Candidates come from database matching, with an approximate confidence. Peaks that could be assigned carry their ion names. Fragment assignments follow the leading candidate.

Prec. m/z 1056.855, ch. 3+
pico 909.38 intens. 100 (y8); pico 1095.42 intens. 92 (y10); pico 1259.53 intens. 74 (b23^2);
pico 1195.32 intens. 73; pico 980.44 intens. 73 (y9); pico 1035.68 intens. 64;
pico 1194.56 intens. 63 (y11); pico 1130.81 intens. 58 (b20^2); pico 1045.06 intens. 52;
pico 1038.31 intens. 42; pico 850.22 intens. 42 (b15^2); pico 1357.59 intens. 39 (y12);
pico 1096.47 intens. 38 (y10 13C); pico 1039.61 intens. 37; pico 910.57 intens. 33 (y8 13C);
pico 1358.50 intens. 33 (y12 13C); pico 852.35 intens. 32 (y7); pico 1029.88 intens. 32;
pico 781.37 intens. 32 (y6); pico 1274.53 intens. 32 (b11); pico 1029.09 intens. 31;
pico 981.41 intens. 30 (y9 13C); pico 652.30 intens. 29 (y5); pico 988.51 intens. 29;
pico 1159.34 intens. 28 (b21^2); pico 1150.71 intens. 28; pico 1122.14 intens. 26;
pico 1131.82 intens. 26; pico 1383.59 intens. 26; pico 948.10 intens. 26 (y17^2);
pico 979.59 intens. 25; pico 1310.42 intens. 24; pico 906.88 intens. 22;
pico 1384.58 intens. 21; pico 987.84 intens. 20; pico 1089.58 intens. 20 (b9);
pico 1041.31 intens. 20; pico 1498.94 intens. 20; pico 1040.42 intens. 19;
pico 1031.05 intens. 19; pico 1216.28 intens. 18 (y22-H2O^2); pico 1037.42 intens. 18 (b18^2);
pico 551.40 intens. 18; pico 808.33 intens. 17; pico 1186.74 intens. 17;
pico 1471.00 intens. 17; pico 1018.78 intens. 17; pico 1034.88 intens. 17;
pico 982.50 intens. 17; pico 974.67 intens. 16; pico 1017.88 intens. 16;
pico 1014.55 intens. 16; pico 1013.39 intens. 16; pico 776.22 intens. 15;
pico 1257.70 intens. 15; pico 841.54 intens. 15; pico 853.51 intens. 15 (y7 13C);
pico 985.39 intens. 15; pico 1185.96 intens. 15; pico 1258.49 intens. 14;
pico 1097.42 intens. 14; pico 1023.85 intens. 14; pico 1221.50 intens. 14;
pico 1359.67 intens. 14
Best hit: QGEEFEQKIGQPTLLLYVDAGAETM[Oxidation]TQR
Confidence in the match: 99%
Theoretical neutral mass: 3167.5445 Da; Bonds covered: 11 of 27; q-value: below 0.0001; Measured neutral mass: 3167.543 Da; Order not fixed by the main ion series: Q1-I9, G10-Q11, P12-L15, T24-R28

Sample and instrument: Species sampled: Mus musculus. Sample conditions: strain: C57BL/6J; material: soleus muscle; treatment: hypergravity. Cleaved with trypsin. The mass spectrometer was LTQ Orbitrap Elite. Fragment tolerance: 0.5 m/z.